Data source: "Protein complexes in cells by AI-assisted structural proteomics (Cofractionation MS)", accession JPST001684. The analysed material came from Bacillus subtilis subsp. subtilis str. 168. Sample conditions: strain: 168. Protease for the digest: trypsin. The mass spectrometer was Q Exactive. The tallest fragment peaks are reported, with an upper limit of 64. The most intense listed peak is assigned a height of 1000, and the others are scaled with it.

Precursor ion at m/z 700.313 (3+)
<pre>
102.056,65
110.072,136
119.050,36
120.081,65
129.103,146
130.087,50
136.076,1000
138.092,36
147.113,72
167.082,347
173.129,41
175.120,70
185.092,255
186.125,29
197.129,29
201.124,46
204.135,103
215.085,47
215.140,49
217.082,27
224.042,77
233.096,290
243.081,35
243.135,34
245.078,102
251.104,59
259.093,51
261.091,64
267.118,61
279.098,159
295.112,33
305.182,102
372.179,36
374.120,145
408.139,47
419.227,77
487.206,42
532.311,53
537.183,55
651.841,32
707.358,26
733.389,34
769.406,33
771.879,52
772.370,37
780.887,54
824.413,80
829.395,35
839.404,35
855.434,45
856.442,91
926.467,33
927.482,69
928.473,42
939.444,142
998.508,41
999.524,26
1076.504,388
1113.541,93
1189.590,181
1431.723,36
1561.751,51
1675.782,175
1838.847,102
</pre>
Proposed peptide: EMYDEEIIHDYELNTGK
Confidence: 99%
Alternative assignments: none
Modified residues: none | Calculated mass: 2097.9201 Da | Explained intensity: 73% | Backbone bonds with an ion: 14 of 16 | Species: Bacillus subtilis | Precursor neutral mass: 2097.917 Da
Peak identities:
imm(Y) 136.076
y9 1076.504
a2 233.096
y10 1189.590
y14 1675.782
YD internal 279.098
y1-H2O 129.103
DEE internal 374.120
y8 939.444
imm(H) 110.072
y2 204.135
DE internal 245.078
y3 305.182
y15 1838.847
y7 824.413
y4 419.227
y1 147.113
a1 102.056
b2 261.091
MY-CO internal 267.118
YD-CO internal 251.104
YDEE internal 537.183
y13^2 780.887
y5 532.311
y13-H2O^2 771.879
EE internal 259.093
y1-NH3 130.087
EI-CO internal 215.140
YDE internal 408.139
DEEI internal 487.206
y13-NH3^2 772.370
y12 1431.723
EEI internal 372.179
y14-H2O^2 829.395
b2-H2O 243.081
EI internal 243.135
MY internal 295.112
y11^2 651.841
y2-H2O 186.125
DE-CO internal 217.082
y12-H2O^2 707.358